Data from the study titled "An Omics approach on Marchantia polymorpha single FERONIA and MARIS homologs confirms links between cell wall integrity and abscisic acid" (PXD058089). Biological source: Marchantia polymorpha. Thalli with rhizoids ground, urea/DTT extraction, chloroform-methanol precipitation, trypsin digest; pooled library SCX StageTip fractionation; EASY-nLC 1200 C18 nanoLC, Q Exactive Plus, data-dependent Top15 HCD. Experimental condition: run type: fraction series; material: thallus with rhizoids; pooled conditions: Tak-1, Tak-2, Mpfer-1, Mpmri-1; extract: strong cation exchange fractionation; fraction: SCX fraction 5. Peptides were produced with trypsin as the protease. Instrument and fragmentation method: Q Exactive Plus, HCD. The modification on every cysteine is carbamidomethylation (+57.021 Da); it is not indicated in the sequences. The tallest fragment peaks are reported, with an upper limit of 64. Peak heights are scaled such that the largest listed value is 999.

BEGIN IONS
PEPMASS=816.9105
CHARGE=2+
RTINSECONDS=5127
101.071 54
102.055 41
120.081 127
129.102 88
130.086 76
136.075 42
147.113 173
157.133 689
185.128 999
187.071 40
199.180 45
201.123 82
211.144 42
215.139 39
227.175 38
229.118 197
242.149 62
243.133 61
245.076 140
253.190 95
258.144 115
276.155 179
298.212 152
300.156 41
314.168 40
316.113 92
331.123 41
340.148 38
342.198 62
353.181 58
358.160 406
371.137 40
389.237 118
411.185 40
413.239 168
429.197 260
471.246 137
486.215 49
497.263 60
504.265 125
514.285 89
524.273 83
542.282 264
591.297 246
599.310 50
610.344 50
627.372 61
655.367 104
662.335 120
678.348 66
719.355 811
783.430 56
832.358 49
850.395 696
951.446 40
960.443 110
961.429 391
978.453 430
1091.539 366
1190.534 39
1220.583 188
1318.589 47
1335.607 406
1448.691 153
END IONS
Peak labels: 101.071 immonium Q, 102.055 immonium E, 129.102 y1-H2O, 130.086 y1-NH3, 147.113 y1, 157.133 a2, 185.128 b2, 199.180 internal LL-CO, 201.123 internal LD-CO, 215.139 internal EL-CO, 227.175 internal LL, 229.118 internal LD, 242.149 internal LQ, 243.133 internal EL, 245.076 internal DE, 258.144 y2-H2O, 276.155 y2, 298.212 b3, 331.123 internal GASD, 340.148 internal LDE-H2O, 358.160 internal LDE, 389.237 y3, 413.239 b4, 471.246 internal LLDE, 486.215 internal DELQ, 504.265 y4, 514.285 a5, 524.273 b5-H2O, 542.282 b5, 591.297 y5, 627.372 a6, 655.367 b6, 662.335 y6, 719.355 y7, 783.430 b7, 850.395 y8, 960.443 y9-H2O, 961.429 y9-NH3, 978.453 y9, 1091.539 y10, 1220.583 y11, 1318.589 y12-NH3, 1335.607 y12, 1448.691 y13
Best hit: ALLDELQMGASDIEK
Estimated probability: 99%
Monoisotopic mass: 1631.8076 Da
Mass error: -0.7 ppm
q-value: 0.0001
Organism: Marchantia polymorpha
Order not shown by the fragments: A1-L2